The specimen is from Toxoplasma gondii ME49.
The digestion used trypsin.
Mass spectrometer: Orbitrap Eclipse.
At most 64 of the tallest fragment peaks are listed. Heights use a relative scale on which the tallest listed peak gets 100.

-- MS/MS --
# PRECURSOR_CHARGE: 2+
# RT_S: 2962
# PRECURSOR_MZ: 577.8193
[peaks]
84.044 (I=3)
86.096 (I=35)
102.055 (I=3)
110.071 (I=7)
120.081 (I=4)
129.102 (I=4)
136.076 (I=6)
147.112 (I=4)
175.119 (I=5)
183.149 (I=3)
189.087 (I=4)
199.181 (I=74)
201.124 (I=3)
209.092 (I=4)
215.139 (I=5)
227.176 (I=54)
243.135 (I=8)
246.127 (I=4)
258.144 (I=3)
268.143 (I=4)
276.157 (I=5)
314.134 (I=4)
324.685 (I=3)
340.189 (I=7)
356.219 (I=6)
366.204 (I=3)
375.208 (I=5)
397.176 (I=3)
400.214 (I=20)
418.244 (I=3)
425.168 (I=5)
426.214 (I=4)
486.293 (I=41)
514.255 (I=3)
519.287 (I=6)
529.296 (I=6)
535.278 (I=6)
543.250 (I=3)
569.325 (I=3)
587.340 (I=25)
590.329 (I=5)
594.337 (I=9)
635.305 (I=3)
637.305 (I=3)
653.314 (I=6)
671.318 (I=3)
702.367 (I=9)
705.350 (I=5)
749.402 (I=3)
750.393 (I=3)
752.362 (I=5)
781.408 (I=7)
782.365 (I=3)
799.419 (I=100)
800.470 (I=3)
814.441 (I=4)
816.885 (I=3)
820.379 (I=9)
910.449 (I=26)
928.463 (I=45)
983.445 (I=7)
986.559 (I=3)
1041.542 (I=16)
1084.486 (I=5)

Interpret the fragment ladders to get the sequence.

Converting the precursor at m/z 577.8193 (2+) to neutral mass gives 1153.624 Da.

y ladder, starting at 19.018 for water plus a proton, read from the C-terminus:
y1 147.112: +128.094 = K
y2 276.157: +129.045 = E
y4 486.293: +210.136 = a gap consistent with L/I + P
y5 587.340: +101.047 = T
y6 702.367: +115.027 = D
y7 799.419: +97.052 = P
y8 928.463: +129.044 = E
y9 1041.542: +113.079 = L/I
From the final y ion to the whole peptide (MH+): 113.09 = L/I

We read the b series from the N-terminus, starting from a proton (1.007):
b2 227.176: +226.169 = maybe L/I + L/I
b3 356.219: +129.043 = E

These singly charged ions give only part of the sequence: LLEPDT{210.136}EK. L = Leu or Ile.

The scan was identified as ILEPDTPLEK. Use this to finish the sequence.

210.136 Da is PL, whose residues add up to 210.137.
The whole peptide comes to 1153.623 Da, against 1153.624 measured.

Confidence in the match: 0.99
Fragment assignments:
y7+	799.42
a2+	199.18
b2+	227.18
y8+	928.46
y4+	486.29
imm L/I	86.10
y8-H2O+	910.45
y5+	587.34
y7++	400.21
y9+	1041.54
y6+	702.37
int. LE	243.14
y7-H2O+	781.41
int. LEP	340.19
int. PDTPLE	653.31
b3+	356.22
y2+	276.16
int. LE-CO	215.14
int. PDT	314.13
y1+	147.11
y1-H2O+	129.10
imm E-H2O	84.04
y5-H2O+	569.33
imm E	102.06
y2-H2O+	258.14
Probably mixed in: HFLHLTYDDATAATR, 3+, precursor 577.95. Ions: y1+ 175.12, y4+ 418.24, y5+ 519.29, b4+ 535.28, y6+ 590.33, y7+ 705.35, y8+ 820.38, y9+ 983.45, y10+ 1084.49